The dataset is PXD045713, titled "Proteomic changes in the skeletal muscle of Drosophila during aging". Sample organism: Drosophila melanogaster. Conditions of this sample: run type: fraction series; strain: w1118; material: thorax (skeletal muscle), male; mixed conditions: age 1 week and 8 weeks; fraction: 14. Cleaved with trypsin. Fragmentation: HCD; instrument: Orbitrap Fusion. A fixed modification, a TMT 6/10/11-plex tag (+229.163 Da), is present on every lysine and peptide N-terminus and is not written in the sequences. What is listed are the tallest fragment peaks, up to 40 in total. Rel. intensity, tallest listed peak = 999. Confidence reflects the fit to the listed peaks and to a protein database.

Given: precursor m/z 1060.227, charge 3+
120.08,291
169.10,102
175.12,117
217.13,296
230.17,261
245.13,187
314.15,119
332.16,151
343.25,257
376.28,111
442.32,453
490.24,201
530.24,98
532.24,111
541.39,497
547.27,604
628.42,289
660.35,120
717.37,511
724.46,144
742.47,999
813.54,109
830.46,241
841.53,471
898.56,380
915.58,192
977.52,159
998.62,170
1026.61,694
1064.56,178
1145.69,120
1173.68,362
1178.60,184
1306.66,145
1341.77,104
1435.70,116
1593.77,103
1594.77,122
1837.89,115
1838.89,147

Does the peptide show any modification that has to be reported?
No modification to report.

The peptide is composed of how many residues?
Length: 28 residues.

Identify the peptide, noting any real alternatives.
LVVSNVGQFPAPFSAEQNSFLGLGPMSR (99%)

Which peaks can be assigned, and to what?
120.08 = imm. F | 169.10 = internal PA | 175.12 = y1+ | 217.13 = internal FP-CO | 230.17 = whole tag | 245.13 = internal FP | 314.15 = internal PFS-H2O | 332.16 = internal PFS | 343.25 = b1+ | 442.32 = b2+ | 490.24 = y4+ | 530.24 = y5-NH3+ | 532.24 = internal PFSAE | 541.39 = b3+ | 547.27 = y5+ | 628.42 = b4+ | 660.35 = y6+ | 717.37 = y7+ | 724.46 = b5-H2O+ | 742.47 = b5+ | 813.54 = a6+ | 830.46 = y8+ | 841.53 = b6+ | 898.56 = b7+ | 977.52 = y9+ | 998.62 = a8+ | 1026.61 = b8+ | 1064.56 = y10+ | 1145.69 = a9+ | 1173.68 = b9+ | 1178.60 = y11+ | 1306.66 = y12+ | 1341.77 = b11+ | 1435.70 = y13+ | 1593.77 = y15+ | 1594.77 = y15+ isotope | 1837.89 = y17+ | 1838.89 = y17+ isotope

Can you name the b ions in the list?
b1, b2, b3, b4, b5, b6, b7, b8, b9 and b11.

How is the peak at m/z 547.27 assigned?
What appears at m/z 547.27 is y5+, namely the last 5 residues (GPMSR), charge 1+.

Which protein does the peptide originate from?
LD05247p (Dmel\CG8839, Q7K2E1), residues 245 to 272.

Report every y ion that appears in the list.
y1, y4, y5, y6, y7, y8, y9, y10, y11, y12, y13, y15 and y17.